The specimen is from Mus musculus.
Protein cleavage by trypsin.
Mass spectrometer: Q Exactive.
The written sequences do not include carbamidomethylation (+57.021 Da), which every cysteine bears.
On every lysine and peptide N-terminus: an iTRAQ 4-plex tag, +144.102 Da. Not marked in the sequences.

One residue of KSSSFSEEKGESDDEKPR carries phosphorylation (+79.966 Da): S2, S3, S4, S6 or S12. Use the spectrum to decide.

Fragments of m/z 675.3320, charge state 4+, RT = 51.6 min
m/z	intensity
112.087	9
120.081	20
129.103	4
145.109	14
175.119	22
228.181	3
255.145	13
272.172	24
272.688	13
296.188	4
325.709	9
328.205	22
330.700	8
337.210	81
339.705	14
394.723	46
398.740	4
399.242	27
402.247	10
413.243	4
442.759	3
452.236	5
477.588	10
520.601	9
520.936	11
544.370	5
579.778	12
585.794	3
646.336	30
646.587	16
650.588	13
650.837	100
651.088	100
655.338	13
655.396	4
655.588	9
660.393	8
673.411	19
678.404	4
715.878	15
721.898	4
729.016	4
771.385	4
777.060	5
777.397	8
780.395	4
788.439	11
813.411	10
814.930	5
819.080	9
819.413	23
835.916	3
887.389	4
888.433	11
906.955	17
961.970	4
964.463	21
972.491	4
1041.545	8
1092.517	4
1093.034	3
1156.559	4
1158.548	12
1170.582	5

With the modification at S12, the peptide reads KSSSFSEEKGES[Phospho]DDEKPR. b11 2+ at 814.930, b7 at 1041.545 and b8 at 1170.582 can be matched with the modification on S12, but not with it on S6. S12 accounts for b4 2+ at 339.705, b11 2+ at 814.930 and b7 at 1041.545, which S4 cannot do. Evidence: b4 2+ at 339.705, b11 2+ at 814.930 and b7 at 1041.545. Fits S12. Does not fit S3.

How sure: 0.99
Peak annotations:
p-H3PO4 4+ 13C 651.088
p-H3PO4 4+ 650.837
y4 2+ 337.210
y5 2+ 394.723
y2 272.172
y1 175.119
y4-H2O 2+ 328.205
b14-H3PO4 2+ 964.463
imm F 120.081
y4 673.411
b13-H3PO4 2+ 906.955
y10-H3PO4 2+ 715.878
whole tag 145.109
b4 2+ 339.705
y2-NH3 255.145
y3 2+ 272.688
y9-H3PO4 1158.548
y9-H3PO4 2+ 579.778
y5 788.439
y13-H3PO4 2+ 888.433
int EK 402.247
imm R-NH3 112.087
b4-H2O 2+ 330.700
b7 1041.545
b4-H2O 660.393
b11 2+ 814.930
y6 2+ 452.236
y3 544.370
b8 1170.582
y11-H3PO4 2+ 780.395
y17-H3PO4 2+ 1092.517
y14-H3PO4 2+ 961.970
b5 2+ 413.243
b4 678.404
b3 2+ 296.188
y7-H3PO4 972.491
y4-H2O 655.396
b9 2+ 721.898
b8 2+ 585.794